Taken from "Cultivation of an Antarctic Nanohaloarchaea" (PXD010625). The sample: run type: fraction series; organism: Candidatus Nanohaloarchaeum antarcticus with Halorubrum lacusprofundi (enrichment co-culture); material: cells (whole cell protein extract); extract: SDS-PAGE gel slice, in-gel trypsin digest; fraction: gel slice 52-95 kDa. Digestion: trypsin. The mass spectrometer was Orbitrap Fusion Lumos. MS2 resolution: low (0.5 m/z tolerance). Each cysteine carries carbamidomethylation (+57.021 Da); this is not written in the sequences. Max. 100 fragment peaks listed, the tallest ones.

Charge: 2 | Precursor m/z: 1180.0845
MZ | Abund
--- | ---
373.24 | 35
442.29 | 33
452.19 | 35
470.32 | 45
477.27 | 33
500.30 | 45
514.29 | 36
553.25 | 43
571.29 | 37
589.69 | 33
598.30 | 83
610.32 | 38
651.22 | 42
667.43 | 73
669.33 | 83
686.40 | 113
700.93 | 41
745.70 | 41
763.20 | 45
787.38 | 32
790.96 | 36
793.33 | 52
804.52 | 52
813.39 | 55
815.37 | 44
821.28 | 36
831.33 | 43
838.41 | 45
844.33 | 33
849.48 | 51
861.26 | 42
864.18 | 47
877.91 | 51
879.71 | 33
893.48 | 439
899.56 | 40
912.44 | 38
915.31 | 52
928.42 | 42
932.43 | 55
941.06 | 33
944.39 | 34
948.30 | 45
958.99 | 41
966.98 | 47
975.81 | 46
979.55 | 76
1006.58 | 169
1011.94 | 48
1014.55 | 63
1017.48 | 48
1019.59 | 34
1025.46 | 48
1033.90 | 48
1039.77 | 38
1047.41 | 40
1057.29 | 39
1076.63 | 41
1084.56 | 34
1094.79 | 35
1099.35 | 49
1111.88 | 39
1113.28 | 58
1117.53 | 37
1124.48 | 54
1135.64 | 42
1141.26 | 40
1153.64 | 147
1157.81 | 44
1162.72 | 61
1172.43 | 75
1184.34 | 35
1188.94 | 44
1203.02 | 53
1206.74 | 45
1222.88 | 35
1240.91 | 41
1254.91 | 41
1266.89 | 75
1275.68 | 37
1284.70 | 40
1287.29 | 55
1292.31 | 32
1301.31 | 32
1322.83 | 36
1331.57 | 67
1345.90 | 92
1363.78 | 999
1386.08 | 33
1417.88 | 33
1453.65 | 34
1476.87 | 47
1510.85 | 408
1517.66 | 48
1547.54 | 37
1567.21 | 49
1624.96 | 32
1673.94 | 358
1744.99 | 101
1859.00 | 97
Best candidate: DTGVQNAYFPLFIPESYLER
Probability correct: 0.99
Molecular formula: C110H159N25O33
Mass error: +0.5 ppm
Explained intensity: 50%
Bond coverage: 10 of 19
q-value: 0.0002
Observed mass: 2358.154 Da
Interpreted peaks:
373.24 b4
598.30 b6-17
667.43 y5
669.33 b7-17
686.40 b7
831.33 b8-18
849.48 b8
893.48 y7
979.55 b9-17
1006.58 y8
1076.63 b10-17
1135.64 y9-18
1153.64 y9
1206.74 b11
1345.90 y11-18
1363.78 y11
1510.85 y12
1673.94 y13
1744.99 y14
1859.00 y15